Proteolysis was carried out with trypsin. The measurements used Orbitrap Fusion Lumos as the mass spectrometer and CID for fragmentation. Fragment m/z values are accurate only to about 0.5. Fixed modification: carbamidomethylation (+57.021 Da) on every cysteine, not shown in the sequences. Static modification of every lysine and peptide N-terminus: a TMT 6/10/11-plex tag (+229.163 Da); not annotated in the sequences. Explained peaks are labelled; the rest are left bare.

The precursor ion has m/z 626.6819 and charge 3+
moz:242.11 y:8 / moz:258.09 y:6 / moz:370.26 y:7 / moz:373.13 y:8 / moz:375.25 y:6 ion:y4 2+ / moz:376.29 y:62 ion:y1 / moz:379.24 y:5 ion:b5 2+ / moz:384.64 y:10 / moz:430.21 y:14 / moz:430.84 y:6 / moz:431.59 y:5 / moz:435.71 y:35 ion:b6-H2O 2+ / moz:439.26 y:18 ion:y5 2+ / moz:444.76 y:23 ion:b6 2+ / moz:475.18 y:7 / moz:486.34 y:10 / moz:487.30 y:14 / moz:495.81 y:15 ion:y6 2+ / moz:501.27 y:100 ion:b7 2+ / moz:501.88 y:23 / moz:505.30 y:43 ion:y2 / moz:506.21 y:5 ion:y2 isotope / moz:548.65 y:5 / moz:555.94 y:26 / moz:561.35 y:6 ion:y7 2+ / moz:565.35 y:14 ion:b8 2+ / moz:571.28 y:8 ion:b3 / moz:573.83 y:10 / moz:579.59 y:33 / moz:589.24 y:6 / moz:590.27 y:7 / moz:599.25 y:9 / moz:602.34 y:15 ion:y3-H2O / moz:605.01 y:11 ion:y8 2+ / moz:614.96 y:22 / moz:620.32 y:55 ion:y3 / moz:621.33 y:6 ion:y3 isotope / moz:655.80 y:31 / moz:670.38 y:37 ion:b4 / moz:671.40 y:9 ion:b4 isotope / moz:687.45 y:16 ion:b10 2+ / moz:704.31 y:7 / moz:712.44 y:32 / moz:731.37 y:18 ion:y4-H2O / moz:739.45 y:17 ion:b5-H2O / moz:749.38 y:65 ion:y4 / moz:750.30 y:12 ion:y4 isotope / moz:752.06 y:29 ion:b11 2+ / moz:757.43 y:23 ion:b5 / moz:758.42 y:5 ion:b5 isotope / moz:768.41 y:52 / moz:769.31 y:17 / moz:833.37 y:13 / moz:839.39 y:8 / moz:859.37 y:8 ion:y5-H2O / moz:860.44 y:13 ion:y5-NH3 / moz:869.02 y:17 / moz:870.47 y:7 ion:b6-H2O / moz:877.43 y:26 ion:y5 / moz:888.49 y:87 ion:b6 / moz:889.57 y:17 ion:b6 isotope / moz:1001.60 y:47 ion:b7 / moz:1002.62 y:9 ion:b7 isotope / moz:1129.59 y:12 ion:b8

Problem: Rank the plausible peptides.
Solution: VEIVSMLQEDEK, probability 99%

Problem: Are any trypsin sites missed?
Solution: No, none.

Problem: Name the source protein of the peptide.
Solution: Serine/threonine-protein phosphatase 4 regulatory subunit 3B (PPP4R3B, Q5MIZ7), residues 300 to 311.

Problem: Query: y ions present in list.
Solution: y1, y2, y3, y4, y5, y6, y7 and y8.